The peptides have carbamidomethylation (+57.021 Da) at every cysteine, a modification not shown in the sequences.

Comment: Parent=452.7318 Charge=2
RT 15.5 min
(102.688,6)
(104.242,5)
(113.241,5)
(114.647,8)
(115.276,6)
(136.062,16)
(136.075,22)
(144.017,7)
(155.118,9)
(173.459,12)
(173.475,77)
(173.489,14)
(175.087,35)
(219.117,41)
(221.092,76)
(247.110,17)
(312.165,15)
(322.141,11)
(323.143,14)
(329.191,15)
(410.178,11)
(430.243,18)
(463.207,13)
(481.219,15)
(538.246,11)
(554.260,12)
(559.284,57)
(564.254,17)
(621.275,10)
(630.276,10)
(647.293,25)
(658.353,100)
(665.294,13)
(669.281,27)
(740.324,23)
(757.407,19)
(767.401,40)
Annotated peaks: 329.19: y3 +PGR; 430.24: y4 +T; 559.28: y5 +E; 658.35: y6 +V; 757.41: y7 +V; 247.11: b2 +M(ox)V; 312.17: y3-NH3; 219.12: a2
Proposed sequence: M(ox)VVETPGR (near certain, 99%)
Modified residues: oxidation on M1
Formula: C37H65N11O13S
Calculated monoisotopic mass: 903.4484 Da
Error: +0.7 ppm
Intensity explained: 34%
Cleavages seen: 5 of 7
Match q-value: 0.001
Protein: homoisocitrate dehydrogenase (lys12, B6JVT5)
Protein positions: 139-146
Organism: Schizosaccharomyces japonicus
Precursor neutral mass: 903.449 Da
Residues the ladder does not order: P6-R8

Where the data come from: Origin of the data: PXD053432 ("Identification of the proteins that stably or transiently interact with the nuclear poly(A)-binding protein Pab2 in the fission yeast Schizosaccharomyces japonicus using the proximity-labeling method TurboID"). The sample was prepared from Schizosaccharomyces japonicus. Sample conditions: material: vegetative cells; genotype: parental strain (untagged); treatment: no bait (parental control); extract: streptavidin enrichment of biotinylated proteins. The protease used was trypsin. Tandem mass spectra were obtained on Orbitrap Fusion by means of HCD fragmentation.